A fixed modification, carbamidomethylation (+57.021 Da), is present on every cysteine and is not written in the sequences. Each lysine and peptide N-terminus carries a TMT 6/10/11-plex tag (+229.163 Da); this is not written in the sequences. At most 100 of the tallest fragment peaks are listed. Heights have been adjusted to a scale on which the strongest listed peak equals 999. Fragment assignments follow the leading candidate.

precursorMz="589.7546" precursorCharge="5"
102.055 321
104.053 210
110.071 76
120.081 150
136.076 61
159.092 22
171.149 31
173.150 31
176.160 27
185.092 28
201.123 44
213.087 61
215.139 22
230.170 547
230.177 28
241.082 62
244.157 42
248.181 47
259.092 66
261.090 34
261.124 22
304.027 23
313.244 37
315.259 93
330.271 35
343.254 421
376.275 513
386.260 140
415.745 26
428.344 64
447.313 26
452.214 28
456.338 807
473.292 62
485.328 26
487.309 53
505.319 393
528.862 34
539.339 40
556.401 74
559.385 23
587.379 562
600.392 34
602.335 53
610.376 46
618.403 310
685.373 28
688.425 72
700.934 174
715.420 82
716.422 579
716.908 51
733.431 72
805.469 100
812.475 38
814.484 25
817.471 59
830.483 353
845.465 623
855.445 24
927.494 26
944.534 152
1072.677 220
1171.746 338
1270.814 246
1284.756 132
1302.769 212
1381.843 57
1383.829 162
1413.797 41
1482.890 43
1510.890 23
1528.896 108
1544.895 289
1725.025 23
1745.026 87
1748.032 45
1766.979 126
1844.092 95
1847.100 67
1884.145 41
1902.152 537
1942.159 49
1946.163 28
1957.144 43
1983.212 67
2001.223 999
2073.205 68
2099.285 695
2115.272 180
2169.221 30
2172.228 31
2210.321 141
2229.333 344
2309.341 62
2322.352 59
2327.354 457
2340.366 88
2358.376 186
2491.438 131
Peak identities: {"imm E": 102.055, "imm M": 104.053, "DP-CO internal": 185.092, "DP internal": 213.087, "tag ion": 230.170, "EE-H2O internal": 241.082, "y2-H2O++": 244.157, "EE internal": 259.092, "ME internal": 261.090, "a1": 315.259, "b1": 343.254, "y1": 376.275, "y5++": 415.745, "a2": 428.344, "b2": 456.338, "KD internal": 473.292, "y2-H2O": 487.309, "y2": 505.319, "VVK internal": 556.401, "a3": 559.385, "b3": 587.379, "y3-H2O": 600.392, "EKD internal": 602.335, "y3": 618.403, "KDPD internal": 685.373, "a4": 688.425, "b8++": 700.934, "y4-H2O": 715.420, "b4": 716.422, "y4": 733.431, "y5-H2O": 812.475, "a5": 817.471, "y5": 830.483, "b5": 845.465, "y6-H2O": 927.494, "b6": 944.534, "y7-H2O": 1284.756, "y7": 1302.769, "b8-NH3": 1383.829, "y8-H2O": 1413.797, "y9": 1544.895, "y10-H2O": 1884.145, "y10": 1902.152, "b11-NH3": 1983.212, "y11": 2001.223, "b12": 2115.272, "y13": 2229.333, "b14-H2O": 2309.341, "b14": 2327.354, "y14-H2O": 2340.366, "y14": 2358.376}
Hits:
1) IIMEEVVKLEKDPDLEK (almost certain)
Modified residues: only the fixed ones | Elemental formula: C122[13C]16H234N24[15N]4O38S | Calculated monoisotopic mass: 2943.7378 Da | Error: -0.4 ppm | Backbone bonds with an ion: 14 of 16 | Source protein: Envoplakin (EVPL, Q92817) | Organism: Homo sapiens | Precursor neutral mass: 2943.737 Da | Order not shown by the fragments: L9-E10, K11-D12

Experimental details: The sample was taken from Homo sapiens. Sample conditions: material: esophageal biopsy; multiplexed: Barrett's esophagus, paired adjacent normal and non-Barrett's control biopsies. The sample was digested using trypsin. Mass spectrometer used: Q Exactive HF-X. Fragment m/z values are singly charged equivalents where a charge could be assigned, and as recorded otherwise.